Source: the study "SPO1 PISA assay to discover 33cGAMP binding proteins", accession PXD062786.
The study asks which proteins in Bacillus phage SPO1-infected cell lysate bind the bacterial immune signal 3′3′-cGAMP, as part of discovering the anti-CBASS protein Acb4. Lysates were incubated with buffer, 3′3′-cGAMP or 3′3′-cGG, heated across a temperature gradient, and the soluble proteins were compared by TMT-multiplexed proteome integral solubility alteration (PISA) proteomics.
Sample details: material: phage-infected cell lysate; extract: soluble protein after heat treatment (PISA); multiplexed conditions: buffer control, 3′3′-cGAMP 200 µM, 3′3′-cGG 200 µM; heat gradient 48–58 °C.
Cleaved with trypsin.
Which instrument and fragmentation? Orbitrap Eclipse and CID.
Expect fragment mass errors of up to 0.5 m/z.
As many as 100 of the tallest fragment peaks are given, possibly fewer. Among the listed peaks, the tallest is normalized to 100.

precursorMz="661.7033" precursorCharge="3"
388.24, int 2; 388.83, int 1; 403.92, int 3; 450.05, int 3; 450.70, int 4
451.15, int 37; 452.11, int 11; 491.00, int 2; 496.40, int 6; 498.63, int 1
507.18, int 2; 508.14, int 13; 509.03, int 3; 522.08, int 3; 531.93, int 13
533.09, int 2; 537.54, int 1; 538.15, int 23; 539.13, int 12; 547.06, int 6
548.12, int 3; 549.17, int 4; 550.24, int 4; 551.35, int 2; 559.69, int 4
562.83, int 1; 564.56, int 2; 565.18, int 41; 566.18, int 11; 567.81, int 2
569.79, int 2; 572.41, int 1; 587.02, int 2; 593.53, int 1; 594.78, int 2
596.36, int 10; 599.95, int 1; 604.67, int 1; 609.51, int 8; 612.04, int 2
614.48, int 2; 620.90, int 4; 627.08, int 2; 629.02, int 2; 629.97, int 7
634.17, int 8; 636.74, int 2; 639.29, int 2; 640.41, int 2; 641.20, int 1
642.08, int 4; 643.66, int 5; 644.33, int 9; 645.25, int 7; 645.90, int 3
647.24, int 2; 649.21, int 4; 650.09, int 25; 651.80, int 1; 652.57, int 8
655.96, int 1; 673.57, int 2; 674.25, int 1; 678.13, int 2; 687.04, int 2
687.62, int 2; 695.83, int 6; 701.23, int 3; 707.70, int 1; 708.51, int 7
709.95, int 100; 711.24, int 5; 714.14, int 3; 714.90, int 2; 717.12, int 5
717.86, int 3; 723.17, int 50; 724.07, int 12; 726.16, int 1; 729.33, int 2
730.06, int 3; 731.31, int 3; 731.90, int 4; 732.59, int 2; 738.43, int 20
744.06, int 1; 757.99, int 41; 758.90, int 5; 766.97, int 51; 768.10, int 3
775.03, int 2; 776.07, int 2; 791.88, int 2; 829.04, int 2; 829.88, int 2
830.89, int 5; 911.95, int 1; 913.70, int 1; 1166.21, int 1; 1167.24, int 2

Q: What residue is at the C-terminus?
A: Residue: lysine (K).

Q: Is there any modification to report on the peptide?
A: Yes, the following: a TMTpro tag on the N-terminus and a TMTpro tag on K14.

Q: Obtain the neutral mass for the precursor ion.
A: By the relation M = (m/z − 1.00728) × 3, M is 1982.088 Da.

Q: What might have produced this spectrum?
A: [TMTpro]-TSQIADAAENIGGK[TMTpro]
Chance of being right: 99%

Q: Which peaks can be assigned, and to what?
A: 451.15 is y1 | 452.11 is y1 13C | 508.14 is y2 | 509.03 is y2 13C | 531.93 is b8++ | 565.18 is y3 | 566.18 is y3 13C | 596.36 is b9++ | 644.33 is b10-H2O++ | 709.95 is b11++ | 738.43 is b12++ | 757.99 is b13-H2O++ | 766.97 is b13++

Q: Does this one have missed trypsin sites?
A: No, none.

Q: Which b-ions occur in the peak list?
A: b8, b9, b11, b12 and b13.

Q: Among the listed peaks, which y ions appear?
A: y1, y2 and y3.